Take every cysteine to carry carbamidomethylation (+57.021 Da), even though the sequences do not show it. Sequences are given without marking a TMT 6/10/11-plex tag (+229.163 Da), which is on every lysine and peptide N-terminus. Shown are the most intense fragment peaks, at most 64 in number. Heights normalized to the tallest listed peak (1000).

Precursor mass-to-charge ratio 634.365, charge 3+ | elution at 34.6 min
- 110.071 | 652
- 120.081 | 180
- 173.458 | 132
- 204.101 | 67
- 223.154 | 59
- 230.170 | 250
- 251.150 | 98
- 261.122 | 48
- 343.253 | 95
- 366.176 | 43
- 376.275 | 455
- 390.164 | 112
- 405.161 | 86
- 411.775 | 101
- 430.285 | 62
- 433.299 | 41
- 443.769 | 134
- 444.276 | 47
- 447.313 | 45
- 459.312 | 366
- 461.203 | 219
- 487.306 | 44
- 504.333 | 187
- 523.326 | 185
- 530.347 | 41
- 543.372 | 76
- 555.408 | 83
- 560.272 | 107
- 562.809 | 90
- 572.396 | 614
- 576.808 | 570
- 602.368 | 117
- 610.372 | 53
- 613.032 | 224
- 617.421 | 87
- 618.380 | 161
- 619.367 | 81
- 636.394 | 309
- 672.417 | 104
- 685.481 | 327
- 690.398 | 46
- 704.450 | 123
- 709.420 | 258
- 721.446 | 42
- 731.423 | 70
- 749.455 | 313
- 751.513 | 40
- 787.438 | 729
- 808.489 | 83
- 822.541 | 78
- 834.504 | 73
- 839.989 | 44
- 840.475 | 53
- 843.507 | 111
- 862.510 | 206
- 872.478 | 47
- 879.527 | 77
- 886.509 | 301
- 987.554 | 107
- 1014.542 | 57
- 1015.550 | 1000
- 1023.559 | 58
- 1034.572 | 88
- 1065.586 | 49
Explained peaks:
- imm(H), 110.071
- internal HL-CO, 223.154
- intact tag, 230.170
- internal HL, 251.150
- b1, 343.253
- internal VEH, 366.176
- y1, 376.275
- y5-CH4SO++, 411.775
- b2, 430.285
- y5++, 443.769
- y2-CH4SO, 459.312
- b3, 543.372
- y3-CH4SO, 572.396
- b8++, 576.808
- prec-CH4SO+++, 613.032
- y3-H2O, 618.380
- y3-NH3, 619.367
- y3, 636.394
- b4, 672.417
- y4-CH4SO, 685.481
- b5, 787.438
- y5-CH4SO, 822.541
- b6, 886.509
- a7, 987.554
- b7, 1015.550
Top candidate: LSIEDVEHLLM(+15.99)K
Estimated probability: 0.99
Mods: oxidation on M11; Theoretical neutral mass: 1900.0745 Da; Explained intensity: 65%; Measured neutral mass: 1900.073 Da; Residues the ladder does not order: L10-M11

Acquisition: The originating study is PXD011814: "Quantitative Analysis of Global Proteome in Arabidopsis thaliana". Species sampled: Arabidopsis thaliana. The sample: material: seedling. For digestion, trypsin was used. Instrument: Q Exactive, HCD.